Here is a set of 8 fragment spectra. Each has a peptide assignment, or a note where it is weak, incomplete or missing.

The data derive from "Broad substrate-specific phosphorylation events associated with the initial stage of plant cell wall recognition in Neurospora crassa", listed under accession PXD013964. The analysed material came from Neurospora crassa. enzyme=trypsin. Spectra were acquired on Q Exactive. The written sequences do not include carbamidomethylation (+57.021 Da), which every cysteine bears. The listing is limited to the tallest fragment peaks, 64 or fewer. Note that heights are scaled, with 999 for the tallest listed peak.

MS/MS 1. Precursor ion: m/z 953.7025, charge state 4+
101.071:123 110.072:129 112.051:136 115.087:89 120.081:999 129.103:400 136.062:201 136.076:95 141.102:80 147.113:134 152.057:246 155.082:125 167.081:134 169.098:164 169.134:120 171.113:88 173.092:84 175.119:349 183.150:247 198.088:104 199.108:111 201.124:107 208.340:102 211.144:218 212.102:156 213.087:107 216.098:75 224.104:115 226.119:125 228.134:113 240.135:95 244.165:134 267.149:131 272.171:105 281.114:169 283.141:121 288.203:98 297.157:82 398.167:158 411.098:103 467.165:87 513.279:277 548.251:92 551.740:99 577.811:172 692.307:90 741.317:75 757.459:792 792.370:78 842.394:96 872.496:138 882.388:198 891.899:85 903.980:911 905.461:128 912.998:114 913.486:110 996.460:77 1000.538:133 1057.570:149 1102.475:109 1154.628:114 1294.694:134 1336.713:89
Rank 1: FFSGHDDGRT(+79.97)PIAAGATPIVQSALS(+79.97)PGGADPTTAVLR at M+1
Probability: 40%
Other possibilities: FFS(+79.97)GHDDGRTPIAAGATPIVQSALS(+79.97)PGGADPTTAVLR at M+1, 25%; FFSGHDDGRT(+79.97)PIAAGATPIVQS(+79.97)ALSPGGADPTTAVLR at M+1, 5%; FFSGHDDGRT(+79.97)PIAAGAT(+79.97)PIVQSALSPGGADPTTAVLR at M+1, 5%; other, 25%
Annotated peaks (top candidate):
- immonium Q, 101.07
- immonium H, 110.07
- immonium F, 120.08
- y1, 175.12
- int. PGG, 212.10
- a2, 267.15
- int. PGGA, 283.14
- y2, 288.20
- int. PGGAD, 398.17
- b10-H3PO4++, 551.74
- y12++, 577.81
- b13++, 741.32
- y7, 757.46
- b17-H3PO4++, 842.39
- y8, 872.50
- b17-H2O++, 882.39
- b19++, 996.46
- y10, 1000.54
- y11, 1057.57
- b10-H3PO4, 1102.48
- y12, 1154.63
- y14-H3PO4, 1336.71

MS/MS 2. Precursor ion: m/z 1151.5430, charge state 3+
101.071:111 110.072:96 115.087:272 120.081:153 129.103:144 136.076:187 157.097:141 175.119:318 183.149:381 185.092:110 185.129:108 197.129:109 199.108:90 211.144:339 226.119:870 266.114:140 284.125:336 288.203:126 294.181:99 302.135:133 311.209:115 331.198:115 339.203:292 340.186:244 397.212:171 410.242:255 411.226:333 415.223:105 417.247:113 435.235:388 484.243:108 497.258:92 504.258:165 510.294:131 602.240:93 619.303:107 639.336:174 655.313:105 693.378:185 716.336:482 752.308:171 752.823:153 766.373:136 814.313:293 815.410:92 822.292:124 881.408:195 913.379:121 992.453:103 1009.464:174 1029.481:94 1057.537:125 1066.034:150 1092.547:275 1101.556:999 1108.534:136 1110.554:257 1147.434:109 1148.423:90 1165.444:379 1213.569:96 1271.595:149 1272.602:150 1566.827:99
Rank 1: TPS(+79.97)PTEESQQPQIAIVPIEAVEIVPDS(+79.97)PYR at M+2
Probability: 45%
Other possibilities: TPSPTEES(+79.97)QQPQIAIVPIEAVEIVPDS(+79.97)PYR at M+2, 20%; TPSPT(+79.97)EESQQPQIAIVPIEAVEIVPDS(+79.97)PYR at M+2, 10%; T(+79.97)PSPTEESQQPQIAIVPIEAVEIVPDS(+79.97)PYR at M+2, 10%
Annotated peaks (top candidate):
- immonium Q, 101.07
- immonium Y, 136.08
- y1, 175.12
- b2, 199.11
- int. PQI, 339.20
- int. PIE, 340.19
- int. PQIA, 410.24
- int. PIEA, 411.23
- y3, 435.24
- y4-H3PO4, 504.26
- int. PIEAV, 510.29
- int. PIEAVE, 639.34
- y6-H3PO4, 716.34
- y6, 814.31
- y7-H3PO4, 815.41
- b7, 822.29
- y7, 913.38
- y9-H3PO4, 1057.54
- b10-H2O, 1147.43
- b10-NH3, 1148.42
- b10, 1165.44
- y14-H3PO4, 1566.83

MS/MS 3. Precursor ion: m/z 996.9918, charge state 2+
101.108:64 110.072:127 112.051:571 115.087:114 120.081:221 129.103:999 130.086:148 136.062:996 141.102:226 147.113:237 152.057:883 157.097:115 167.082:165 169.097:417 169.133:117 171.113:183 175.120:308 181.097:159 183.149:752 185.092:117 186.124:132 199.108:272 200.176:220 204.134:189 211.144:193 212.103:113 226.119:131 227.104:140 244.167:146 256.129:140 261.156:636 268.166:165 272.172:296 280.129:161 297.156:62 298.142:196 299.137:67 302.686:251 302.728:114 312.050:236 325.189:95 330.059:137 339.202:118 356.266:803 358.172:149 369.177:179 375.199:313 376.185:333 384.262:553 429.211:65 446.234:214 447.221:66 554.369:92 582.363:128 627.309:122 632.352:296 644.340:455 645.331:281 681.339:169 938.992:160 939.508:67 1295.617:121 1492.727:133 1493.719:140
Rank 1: KVGVPTPINSSTS(+79.97)PTANGGK at M+1
Probability: 45%
Other possibilities: KVGVPTPINSS(+79.97)TSPTANGGK at M+1, 20%; KVGVPTPINS(+79.97)STSPTANGGK at M+1, 15%; KVGVPTPINSST(+79.97)SPTANGGK at M+1, 5%
Annotated peaks (top candidate):
- a1, 101.11
- y1-H2O, 129.10
- y1-NH3, 130.09
- y1, 147.11
- y2-H2O, 186.12
- a2, 200.18
- y2, 204.13
- b2-NH3, 211.14
- y3, 261.16
- b3-NH3, 268.17
- int. PIN, 325.19
- a4, 356.27
- y4-NH3, 358.17
- y4, 375.20
- b4, 384.26
- y5-NH3, 429.21
- y5, 446.23
- a6, 554.37
- b6, 582.36
- y7-NH3, 627.31
- y7, 644.34

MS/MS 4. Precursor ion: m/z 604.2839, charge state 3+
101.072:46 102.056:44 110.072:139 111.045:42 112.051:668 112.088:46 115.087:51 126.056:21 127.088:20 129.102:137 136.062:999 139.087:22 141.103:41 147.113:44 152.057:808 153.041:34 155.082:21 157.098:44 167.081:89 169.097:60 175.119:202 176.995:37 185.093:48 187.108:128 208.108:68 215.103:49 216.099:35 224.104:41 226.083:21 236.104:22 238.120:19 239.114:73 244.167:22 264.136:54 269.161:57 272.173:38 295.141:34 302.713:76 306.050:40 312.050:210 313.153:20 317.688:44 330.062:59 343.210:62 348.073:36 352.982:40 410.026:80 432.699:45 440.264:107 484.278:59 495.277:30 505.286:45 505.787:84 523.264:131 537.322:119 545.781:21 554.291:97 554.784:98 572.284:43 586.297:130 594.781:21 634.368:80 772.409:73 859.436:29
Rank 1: THGNLPSQSSS(+79.97)PPPPAR at M+1
Probability: 45%
Other possibilities: THGNLPSQSS(+79.97)SPPPPAR at M+1, 15%; THGNLPSQS(+79.97)SSPPPPAR at M+1, 10%; THGNLPS(+79.97)QSSSPPPPAR at M+1, 5%; other, 25%
Annotated peaks (top candidate):
- immonium Q, 101.07
- immonium H, 110.07
- immonium R-NH3, 112.09
- y1, 175.12
- b2, 239.11
- y5++, 269.16
- y6++, 317.69
- y3, 343.21
- y4, 440.26
- b5, 523.26
- y5, 537.32
- y6, 634.37

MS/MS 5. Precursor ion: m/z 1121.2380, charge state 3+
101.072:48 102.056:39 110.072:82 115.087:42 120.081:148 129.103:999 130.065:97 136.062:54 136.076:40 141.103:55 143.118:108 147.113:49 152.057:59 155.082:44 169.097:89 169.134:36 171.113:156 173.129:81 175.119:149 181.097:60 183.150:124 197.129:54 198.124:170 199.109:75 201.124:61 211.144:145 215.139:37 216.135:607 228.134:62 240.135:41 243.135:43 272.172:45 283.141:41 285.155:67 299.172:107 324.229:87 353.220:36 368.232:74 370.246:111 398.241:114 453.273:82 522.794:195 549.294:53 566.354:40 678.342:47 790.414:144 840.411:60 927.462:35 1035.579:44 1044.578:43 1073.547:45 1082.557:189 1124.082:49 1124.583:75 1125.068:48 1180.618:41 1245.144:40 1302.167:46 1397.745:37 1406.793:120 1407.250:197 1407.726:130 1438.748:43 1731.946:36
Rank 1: GLSKPLLELM(+15.99)PTLGTDAFTFS(+79.97)PIRESTVSR at M+2
Probability: 80%
Other possibilities: GLSKPLLELM(+15.99)PTLGTDAFT(+79.97)FSPIRESTVSR at M+2, 10%
Annotated peaks (top candidate):
- immonium E, 102.06
- immonium F, 120.08
- a2, 143.12
- b2, 171.11
- y1, 175.12
- b3-H2O, 240.14
- int. PLL, 324.23
- b4-H2O, 368.23
- int. PLLE, 453.27
- y9++, 522.79
- y5, 549.29
- int. PLLEL, 566.35
- y6, 678.34
- y14-H3PO4++, 790.41
- y9, 1044.58
- y20-H3PO4++, 1082.56
- y26-H3PO4++, 1438.75

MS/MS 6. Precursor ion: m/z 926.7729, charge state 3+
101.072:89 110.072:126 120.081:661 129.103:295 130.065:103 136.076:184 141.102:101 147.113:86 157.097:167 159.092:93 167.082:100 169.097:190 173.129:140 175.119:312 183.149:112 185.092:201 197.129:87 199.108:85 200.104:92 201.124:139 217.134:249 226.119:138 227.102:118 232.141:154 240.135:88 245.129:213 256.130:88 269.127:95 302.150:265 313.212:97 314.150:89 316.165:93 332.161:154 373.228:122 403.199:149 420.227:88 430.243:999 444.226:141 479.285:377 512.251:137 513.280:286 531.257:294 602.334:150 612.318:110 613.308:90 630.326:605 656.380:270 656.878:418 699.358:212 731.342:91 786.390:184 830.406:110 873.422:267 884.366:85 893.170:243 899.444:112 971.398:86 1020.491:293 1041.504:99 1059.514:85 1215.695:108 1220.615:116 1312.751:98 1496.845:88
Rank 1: SPFAQVPGTSSPFGVSIFSSWT(+79.97)PTGR at M+1
Probability: 99%
Annotated peaks:
- immonium Q, 101.07
- immonium F, 120.08
- a2, 157.10
- immonium W, 159.09
- b2-H2O, 167.08
- int. SI-CO, 173.13
- y1, 175.12
- b2, 185.09
- int. VP, 197.13
- int. PT, 199.11
- int. AQ, 200.10
- int. SI, 201.12
- int. PF-CO, 217.13
- y2, 232.14
- int. PF, 245.13
- int. PGT, 256.13
- int. PFG, 302.15
- b3-H2O, 314.15
- y3-NH3, 316.17
- b3, 332.16
- b4, 403.20
- y4, 430.24
- int. PFAQ, 444.23
- y5-H3PO4, 513.28
- b5, 531.26
- a6, 602.33
- b6-H2O, 612.32
- b6, 630.33
- y6-H3PO4, 699.36
- y7-H3PO4, 786.39
- y8-H3PO4, 873.42
- y7, 884.37
- y8, 971.40
- y9-H3PO4, 1020.49
- b11-H2O, 1041.50
- b11, 1059.51
- y11-H3PO4, 1220.62

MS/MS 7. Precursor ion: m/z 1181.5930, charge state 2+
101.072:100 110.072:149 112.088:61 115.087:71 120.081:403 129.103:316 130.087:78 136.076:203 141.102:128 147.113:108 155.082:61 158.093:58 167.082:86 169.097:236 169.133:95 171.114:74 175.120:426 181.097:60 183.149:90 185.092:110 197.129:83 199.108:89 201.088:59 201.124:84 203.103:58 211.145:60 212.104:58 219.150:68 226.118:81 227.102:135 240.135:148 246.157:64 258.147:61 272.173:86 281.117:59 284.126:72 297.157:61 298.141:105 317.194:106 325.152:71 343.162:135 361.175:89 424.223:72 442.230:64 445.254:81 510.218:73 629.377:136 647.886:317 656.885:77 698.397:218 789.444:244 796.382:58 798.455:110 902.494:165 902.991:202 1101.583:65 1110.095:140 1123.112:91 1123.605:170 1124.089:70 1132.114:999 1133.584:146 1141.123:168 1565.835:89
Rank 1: TTTGVPEPADLLRVDS(+79.97)ALQAAR at M+1
Probability: 99%
Annotated peaks:
- immonium Q, 101.07
- immonium R-NH3, 112.09
- int. PA-CO, 141.10
- y1-NH3, 158.09
- int. PA, 169.10
- int. VP-CO, 169.13
- y1, 175.12
- b2-H2O, 185.09
- int. VP, 197.13
- int. PE-CO, 199.11
- b2, 203.10
- int. PE, 227.10
- int. TGV-H2O, 240.14
- y2, 246.16
- int. TGV, 258.15
- int. PAD, 284.13
- int. EPA, 298.14
- y3, 317.19
- b4-H2O, 343.16
- b4, 361.18
- b5-H2O, 442.23
- y4, 445.25
- y6, 629.38
- y12-H3PO4++, 647.89
- y7-H3PO4, 698.40
- y15-H3PO4++, 789.44
- y7, 796.38
- y17-H3PO4++, 902.49
- y17-H3PO4++ 13C, 902.99
- parent-H3PO4++, 1132.11
- b15, 1565.84

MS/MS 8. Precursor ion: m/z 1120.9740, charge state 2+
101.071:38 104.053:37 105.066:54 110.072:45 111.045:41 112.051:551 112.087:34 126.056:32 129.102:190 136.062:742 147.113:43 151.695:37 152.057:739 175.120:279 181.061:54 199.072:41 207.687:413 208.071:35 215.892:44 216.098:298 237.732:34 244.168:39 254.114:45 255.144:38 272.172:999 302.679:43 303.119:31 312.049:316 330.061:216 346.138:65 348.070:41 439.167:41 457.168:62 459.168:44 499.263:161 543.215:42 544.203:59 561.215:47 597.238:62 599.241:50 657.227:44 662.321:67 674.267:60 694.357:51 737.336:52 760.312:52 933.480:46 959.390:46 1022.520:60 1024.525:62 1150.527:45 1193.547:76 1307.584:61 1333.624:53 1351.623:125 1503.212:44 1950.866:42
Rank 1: SQSSNGMVSASSSAAQYGTS(+79.97)PR at M+1
Probability: 90%
Annotated peaks:
- immonium Q, 101.07
- immonium M, 104.05
- immonium R-NH3, 112.09
- y1, 175.12
- b2-NH3, 199.07
- b2, 216.10
- y2-NH3, 255.14
- y2, 272.17
- int. SSNG, 346.14
- y3, 439.17
- y5-H3PO4, 499.26
- b6-H2O, 543.22
- b6-NH3, 544.20
- y5, 597.24
- y6-H3PO4, 662.32
- b7-H2O, 674.27
- y6, 760.31
- y8, 959.39
- y12-H3PO4, 1193.55
- y14-H3PO4, 1351.62